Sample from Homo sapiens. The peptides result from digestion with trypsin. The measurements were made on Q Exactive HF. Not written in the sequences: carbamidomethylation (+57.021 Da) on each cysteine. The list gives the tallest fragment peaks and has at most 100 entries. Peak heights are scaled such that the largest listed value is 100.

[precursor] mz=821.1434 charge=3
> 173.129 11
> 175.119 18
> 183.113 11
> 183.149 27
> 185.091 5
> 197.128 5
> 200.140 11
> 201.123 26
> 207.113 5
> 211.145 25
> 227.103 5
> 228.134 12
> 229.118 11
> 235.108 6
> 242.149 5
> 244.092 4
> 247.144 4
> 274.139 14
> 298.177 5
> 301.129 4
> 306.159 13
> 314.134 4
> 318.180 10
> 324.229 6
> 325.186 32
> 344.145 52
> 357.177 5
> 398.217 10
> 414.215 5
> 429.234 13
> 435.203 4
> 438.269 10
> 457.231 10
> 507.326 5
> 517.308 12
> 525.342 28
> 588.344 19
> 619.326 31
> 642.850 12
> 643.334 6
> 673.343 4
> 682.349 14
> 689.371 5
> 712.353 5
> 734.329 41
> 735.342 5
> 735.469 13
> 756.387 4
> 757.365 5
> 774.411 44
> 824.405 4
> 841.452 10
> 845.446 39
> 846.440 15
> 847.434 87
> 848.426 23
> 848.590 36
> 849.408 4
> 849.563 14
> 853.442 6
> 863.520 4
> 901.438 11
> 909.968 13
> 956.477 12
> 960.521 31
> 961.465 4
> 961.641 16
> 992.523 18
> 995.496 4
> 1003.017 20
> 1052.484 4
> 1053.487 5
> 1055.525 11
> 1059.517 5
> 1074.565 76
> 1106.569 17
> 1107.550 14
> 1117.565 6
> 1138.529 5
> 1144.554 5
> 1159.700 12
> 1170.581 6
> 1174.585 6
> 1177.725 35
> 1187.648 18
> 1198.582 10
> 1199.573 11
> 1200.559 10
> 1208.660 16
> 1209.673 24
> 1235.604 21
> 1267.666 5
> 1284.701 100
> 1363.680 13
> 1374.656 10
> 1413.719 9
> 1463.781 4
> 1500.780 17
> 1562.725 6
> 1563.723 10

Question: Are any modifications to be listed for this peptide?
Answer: Modifications to report: none.

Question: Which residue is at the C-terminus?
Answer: That is arginine (R).

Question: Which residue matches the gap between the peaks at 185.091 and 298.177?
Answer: That is a gap of 113.086, so it matches leucine or isoleucine (L/I) (residue mass 113.084).

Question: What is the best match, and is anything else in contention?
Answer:
* SPIKVPLLLSEPINIIDALEMR (prob. 99%)

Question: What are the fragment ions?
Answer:
mz,ion
1284.701,y11
847.434,y7
1074.565,y9
1177.725,b11
325.186,internal PIN
960.521,y8
619.326,y5
525.342,b5
1187.648,y10
175.119,y1
1500.780,y13
961.641,b9
735.469,b7
306.159,y2
642.850,y11++
1159.700,b11-H2O
438.269,internal PINI
1413.719,y12
324.229,internal PLL
185.091,b2
298.177,b3
1267.666,y11-NH3
507.326,b5-H2O
435.203,y3
314.134,internal SEP

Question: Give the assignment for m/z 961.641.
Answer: m/z 961.641 corresponds to b9, i.e. the first 9 residues (SPIKVPLLL), charge 1+.

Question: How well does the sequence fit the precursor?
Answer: With a calculated m/z of 821.1415, the error comes to +2.4 ppm.

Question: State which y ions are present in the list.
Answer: y1, y2, y3, y5, y7, y8, y9, y10, y11, y12 and y13.